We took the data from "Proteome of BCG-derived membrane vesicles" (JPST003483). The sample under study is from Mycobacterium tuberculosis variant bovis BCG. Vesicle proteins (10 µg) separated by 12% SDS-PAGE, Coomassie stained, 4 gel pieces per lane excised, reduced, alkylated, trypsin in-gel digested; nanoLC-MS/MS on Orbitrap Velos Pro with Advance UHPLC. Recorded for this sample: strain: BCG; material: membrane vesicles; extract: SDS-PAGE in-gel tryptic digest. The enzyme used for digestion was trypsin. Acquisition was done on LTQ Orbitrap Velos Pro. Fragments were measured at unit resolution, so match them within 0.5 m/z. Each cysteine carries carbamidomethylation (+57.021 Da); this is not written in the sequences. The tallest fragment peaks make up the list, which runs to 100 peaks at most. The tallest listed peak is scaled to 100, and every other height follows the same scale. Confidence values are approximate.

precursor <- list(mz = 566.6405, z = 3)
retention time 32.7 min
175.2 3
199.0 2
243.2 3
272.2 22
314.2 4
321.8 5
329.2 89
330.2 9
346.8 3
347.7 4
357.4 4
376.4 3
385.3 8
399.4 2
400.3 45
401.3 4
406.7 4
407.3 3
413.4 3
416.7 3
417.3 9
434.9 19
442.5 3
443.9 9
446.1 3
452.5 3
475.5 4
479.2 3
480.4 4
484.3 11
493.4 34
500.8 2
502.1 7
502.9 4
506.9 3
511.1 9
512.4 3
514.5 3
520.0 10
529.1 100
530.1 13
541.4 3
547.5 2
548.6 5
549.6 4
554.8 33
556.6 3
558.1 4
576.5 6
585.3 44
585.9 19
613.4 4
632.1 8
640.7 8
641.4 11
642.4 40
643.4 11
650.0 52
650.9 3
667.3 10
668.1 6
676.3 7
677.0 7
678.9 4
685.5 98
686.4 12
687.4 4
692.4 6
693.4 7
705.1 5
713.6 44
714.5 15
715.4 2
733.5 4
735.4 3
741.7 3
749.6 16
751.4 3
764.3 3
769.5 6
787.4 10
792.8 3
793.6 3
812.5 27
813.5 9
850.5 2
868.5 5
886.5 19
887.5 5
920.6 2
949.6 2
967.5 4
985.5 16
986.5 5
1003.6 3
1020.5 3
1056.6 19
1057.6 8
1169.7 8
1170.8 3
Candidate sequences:
1. LSTDPATTVVALEAGPR (0.99)
Modified residues: none
Formula: C73H124N20O26
Calculated mass: 1696.8996 Da
Cleavages seen: 12 of 16
Source protein: Uncharacterized GMC-type oxidoreductase Rv1279 (Rv1279, P9WMV5)
Protein positions: 23-39
Organism: Mycobacterium tuberculosis
Order not shown by the fragments: L1-S2, T3-D4, P5-T7
Identified fragments: 175.2 (y1), 272.2 (y2), 329.2 (y3), 400.3 (y4), 401.3 (y4 isotope), 406.7 (y8 2+), 417.3 (b4), 434.9 (b9-H2O 2+), 443.9 (b9 2+), 484.3 (b10-H2O 2+), 493.4 (b10 2+), 506.9 (y10 2+), 520.0 (b11-H2O 2+), 529.1 (y5 or b11 2+), 585.3 (b6 or b12 2+), 641.4 (y13 2+), 642.4 (y6), 643.4 (y6 isotope), 650.0 (b13 2+), 685.5 (b14 2+), 713.6 (y7 or b15 2+), 749.6 (y15 2+), 787.4 (b8), 812.5 (y8), 813.5 (y8 isotope), 886.5 (b9), 887.5 (b9 isotope), 967.5 (b10-H2O), 985.5 (b10), 986.5 (b10 isotope), 1056.6 (b11), 1057.6 (b11 isotope), 1169.7 (b12), 1170.8 (b12 isotope)